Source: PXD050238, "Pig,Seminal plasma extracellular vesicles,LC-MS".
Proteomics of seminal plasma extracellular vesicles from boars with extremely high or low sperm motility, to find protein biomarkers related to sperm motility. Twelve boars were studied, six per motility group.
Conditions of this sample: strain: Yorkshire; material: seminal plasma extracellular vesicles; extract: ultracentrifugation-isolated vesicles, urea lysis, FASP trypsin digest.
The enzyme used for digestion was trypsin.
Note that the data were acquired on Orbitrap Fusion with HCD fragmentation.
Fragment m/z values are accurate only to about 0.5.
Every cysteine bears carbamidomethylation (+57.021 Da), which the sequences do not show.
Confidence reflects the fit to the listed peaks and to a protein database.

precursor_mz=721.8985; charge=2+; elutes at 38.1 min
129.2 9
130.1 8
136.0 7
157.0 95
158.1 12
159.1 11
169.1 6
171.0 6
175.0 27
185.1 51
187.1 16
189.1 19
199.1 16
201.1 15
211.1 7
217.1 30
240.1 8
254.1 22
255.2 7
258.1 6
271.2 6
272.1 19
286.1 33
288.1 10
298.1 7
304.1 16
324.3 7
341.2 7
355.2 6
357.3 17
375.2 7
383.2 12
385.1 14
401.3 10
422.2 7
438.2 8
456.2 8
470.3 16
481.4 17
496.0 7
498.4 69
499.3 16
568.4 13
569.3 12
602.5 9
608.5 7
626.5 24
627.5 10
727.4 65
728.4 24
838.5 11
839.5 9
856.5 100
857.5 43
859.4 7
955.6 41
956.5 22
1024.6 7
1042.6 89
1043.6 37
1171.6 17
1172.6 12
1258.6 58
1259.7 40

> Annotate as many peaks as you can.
{"y1": 175.0, "y2": 288.1, "y3": 401.3, "y4": 498.4, "y5": 626.5, "y6": 727.4, "y7": 856.5, "y8": 955.6, "y9": 1042.6, "y10": 1171.6, "y11": 1258.6, "b2": 185.1, "b3": 272.1, "y2-NH3": 271.2, "y5-H2O": 608.5, "y7-H2O": 838.5, "b3-H2O": 254.1, "b4-H2O": 383.2, "b5-H2O": 470.3, "a2": 157.0, "y4 iso1": 499.3, "y5 iso1": 627.5, "y6 iso1": 728.4, "y7 iso1": 857.5, "y8 iso1": 956.5, "y9 iso1": 1043.6, "y10 iso1": 1172.6, "y11 iso1": 1259.7}

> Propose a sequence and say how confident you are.
AISESVETQPLLR (secure)

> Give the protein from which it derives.
adenylate cyclase (ADCY7, A0A0B8RW44), residues 656 to 668.